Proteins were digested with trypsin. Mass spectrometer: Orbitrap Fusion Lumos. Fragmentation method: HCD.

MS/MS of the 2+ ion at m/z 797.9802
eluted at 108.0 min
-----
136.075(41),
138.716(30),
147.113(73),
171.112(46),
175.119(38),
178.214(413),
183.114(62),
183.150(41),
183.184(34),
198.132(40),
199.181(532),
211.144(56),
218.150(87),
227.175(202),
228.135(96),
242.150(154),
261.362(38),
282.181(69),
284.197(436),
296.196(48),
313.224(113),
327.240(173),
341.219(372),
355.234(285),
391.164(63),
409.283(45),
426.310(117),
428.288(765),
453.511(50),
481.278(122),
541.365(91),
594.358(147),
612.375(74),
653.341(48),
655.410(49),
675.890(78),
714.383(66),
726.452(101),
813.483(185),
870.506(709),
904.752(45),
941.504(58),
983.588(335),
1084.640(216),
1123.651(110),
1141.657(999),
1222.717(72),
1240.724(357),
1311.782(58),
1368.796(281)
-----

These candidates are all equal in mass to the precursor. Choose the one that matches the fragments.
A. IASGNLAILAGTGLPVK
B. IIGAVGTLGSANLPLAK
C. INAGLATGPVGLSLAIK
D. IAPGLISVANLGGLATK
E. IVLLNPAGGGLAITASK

IIGAVGTLGSANLPLAK (B). Matched b and y fragment ions: 1 for A, 17 for B, 2 for C, 2 for D and 1 for E.

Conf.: 99%
Identified fragments: y1 = 147.113, int. IG = 171.112, int. LP-CO = 183.150, a2 = 199.181, int. LP = 211.144, y2 = 218.150, b2 = 227.175, int. NL = 228.135, int. IGA = 242.150, int. PLA = 282.181, b3 = 284.197, y3-H2O = 313.224, a4 = 327.240, int. IGAV = 341.219, b4 = 355.234, y4 = 428.288, y5 = 541.365, b7-H2O = 594.358, b7 = 612.375, y6 = 655.410, y15-H2O^2 = 675.890, y7 = 726.452, y8 = 813.483, y9 = 870.506, y10 = 983.588, y11 = 1084.640, y12-H2O = 1123.651, y12 = 1141.657, y13-H2O = 1222.717, y13 = 1240.724, y15 = 1368.796